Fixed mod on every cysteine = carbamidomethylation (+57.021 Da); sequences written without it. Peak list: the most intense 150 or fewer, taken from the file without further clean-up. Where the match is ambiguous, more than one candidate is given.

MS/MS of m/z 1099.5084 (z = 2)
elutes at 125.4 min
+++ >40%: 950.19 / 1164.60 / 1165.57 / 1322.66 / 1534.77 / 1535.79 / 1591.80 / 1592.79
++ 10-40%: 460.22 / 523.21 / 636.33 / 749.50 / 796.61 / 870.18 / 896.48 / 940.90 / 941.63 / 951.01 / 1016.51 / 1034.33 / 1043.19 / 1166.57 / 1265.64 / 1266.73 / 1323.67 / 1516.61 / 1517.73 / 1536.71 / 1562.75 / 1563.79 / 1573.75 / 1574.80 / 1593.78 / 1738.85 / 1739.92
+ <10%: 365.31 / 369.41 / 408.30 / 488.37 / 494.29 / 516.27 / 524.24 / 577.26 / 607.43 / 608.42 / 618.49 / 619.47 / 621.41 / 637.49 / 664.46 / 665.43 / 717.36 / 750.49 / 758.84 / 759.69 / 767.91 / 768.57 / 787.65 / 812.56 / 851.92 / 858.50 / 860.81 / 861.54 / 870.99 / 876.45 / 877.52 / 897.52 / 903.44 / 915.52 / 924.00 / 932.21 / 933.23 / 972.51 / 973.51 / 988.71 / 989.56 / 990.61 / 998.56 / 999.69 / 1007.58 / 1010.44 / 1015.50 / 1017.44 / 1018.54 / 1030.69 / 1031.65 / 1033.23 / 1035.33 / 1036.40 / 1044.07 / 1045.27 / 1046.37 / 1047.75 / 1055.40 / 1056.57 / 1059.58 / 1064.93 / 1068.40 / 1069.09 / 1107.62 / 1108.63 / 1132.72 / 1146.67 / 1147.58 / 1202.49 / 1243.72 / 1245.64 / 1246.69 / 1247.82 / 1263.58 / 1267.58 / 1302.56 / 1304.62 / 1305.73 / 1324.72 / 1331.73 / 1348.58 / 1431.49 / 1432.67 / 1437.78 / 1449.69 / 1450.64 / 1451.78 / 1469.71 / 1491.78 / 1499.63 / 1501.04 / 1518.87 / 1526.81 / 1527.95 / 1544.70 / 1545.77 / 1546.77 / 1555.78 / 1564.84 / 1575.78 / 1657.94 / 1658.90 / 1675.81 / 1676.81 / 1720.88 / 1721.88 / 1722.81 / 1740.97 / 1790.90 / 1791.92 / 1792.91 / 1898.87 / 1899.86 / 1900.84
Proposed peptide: IWCFGPDGTGPNFILDCTK - very strong
Mods: only the fixed ones
Formula: C99H144N24O29S2
Calculated mass: 2196.9972 Da
Mass error: +2.3 ppm
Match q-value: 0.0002
From protein: Eukaryotic translation elongation factor 2 (eEF2, P13060)
Location: 635-653
Species: Drosophila melanogaster
Observed mass: 2197.002 Da
Residues the ladder does not order: C17-K19
Explained peaks:
408.30: y3
460.22: b3
523.21: y4
524.24: y4 13C
607.43: b4
636.33: y5
637.49: y5 13C
664.46: b5
665.43: b5 13C
749.50: y6
750.49: y6 13C
796.61: y15 2+
870.18: y16 2+
876.45: b7
877.52: b7 13C
896.48: y7
897.52: y7 13C
940.90: y17-H2O 2+
950.19: y17 2+
1010.44: y8
1016.51: b9-H2O
1017.44: b9-H2O 13C
1034.33: b9 or y18-H2O 2+
1043.19: y18 2+
1107.62: y9
1108.63: y9 13C
1146.67: y10-H2O
1147.58: y10-NH3
1164.60: y10
1165.57: y10 13C
1265.64: y11
1266.73: y11 13C
1302.56: b12
1304.62: y12-H2O
1322.66: y12
1323.67: y12 13C
1432.67: b13-NH3
1437.78: y13
1449.69: b13
1450.64: b13 13C
1534.77: y14
1535.79: y14 13C
1544.70: b14-H2O
1545.77: b14-H2O 13C
1562.75: b14
1563.79: b14 13C
1573.75: y15-H2O
1574.80: y15-H2O 13C
1591.80: y15
1592.79: y15 13C
1675.81: b15
1720.88: y16-H2O
1738.85: y16
1739.92: y16 13C
1790.90: b16
1791.92: b16 13C
1898.87: y17
1899.86: y17 13C

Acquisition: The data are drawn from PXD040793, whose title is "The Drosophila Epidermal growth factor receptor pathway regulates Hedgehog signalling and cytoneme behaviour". The specimen is from Drosophila melanogaster. Enzyme: trypsin. These are CID spectra acquired on LTQ Orbitrap Velos. Fragment m/z values are accurate only to about 0.5.